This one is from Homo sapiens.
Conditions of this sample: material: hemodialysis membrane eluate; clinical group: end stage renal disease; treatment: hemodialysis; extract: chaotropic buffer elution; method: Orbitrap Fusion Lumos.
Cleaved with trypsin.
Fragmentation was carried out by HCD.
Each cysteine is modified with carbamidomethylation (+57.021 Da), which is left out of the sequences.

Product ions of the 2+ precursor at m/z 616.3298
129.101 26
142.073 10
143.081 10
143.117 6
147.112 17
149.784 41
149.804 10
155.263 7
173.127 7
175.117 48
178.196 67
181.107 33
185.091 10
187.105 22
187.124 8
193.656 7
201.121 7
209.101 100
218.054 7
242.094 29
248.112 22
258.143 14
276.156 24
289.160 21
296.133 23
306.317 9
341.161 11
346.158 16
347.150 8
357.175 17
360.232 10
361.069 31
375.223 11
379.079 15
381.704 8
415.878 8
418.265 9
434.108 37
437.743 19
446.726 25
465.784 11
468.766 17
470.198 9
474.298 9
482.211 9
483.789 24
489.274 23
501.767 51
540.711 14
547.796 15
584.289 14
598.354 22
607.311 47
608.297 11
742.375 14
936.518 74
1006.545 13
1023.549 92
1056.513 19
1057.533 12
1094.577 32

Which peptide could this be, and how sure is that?
HASPEHVVVTR
Reliability: 0.98
Runners-up: nothing close

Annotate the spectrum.
y1 at 175.12; y4 at 474.30; y8 at 936.52; y8^2 at 468.77; y9 at 1023.55; y10 at 1094.58; y10^2 at 547.80; b2 at 209.10; b3 at 296.13; b10 at 1057.53; a2 at 181.11